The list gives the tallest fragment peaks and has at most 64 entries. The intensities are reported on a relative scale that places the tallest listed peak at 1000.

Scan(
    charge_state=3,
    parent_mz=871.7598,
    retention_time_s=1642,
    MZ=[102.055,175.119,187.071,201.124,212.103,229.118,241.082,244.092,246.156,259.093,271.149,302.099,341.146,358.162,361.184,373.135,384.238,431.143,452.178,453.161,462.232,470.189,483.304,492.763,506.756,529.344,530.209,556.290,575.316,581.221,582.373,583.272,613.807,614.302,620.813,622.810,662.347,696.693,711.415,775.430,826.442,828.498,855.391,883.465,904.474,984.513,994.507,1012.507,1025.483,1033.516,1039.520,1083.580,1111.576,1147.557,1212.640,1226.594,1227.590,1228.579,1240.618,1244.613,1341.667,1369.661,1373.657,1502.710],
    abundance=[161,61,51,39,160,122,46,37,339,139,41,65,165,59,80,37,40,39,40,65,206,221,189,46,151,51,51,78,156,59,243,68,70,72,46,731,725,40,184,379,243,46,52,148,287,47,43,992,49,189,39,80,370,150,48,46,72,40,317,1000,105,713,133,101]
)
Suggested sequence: NRIVVEDGEVEEPNEEISLTDAR [0.99]
Modified residues: none | Calculated monoisotopic mass: 2612.2566 Da | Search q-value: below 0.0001 | Organism: Cellulophaga lytica | Measured neutral mass: 2612.258 Da
Peaks accounted for:
1244.613	y11
1012.507	b9
622.810	y11^2
662.347	y6
1369.661	b12
775.430	y7
1111.576	b10
246.156	y2
1240.618	b11
904.474	y8
826.442	b7
582.373	b5
470.189	internal EEPN
462.232	y4
483.304	b4
1033.516	y9
711.415	b6
341.146	internal EPN
102.055	immonium E
212.103	internal PN
575.316	y5
506.756	b9^2
1147.557	y10
883.465	b8
259.093	internal EE
1373.657	y12
229.118	internal VE
1341.667	a12
1502.710	y13
361.184	y3
1083.580	a10
556.290	b10^2
614.302	y11-NH3^2
1227.590	y11-NH3
613.807	y11-H2O^2
583.272	internal PNEEI
302.099	internal EDG
175.119	y1
358.162	internal EVE
187.071	internal GE
984.513	a9
241.082	internal EE-H2O
1226.594	y11-H2O
620.813	b11^2
271.149	b2
384.238	b3
431.143	internal EDGE
201.124	internal IS
244.092	internal NE
373.135	internal NEE

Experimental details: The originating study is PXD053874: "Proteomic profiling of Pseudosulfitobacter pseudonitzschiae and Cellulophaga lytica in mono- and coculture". The study's record names Cellulophaga lytica and Pseudosulfitobacter pseudonitzschiae. Sample details: material: cells from agar colonies; medium: RMAR agar (1.2% agar). The proteins were cleaved with trypsin. Spectra from Orbitrap Exploris 480, fragmentation method HCD.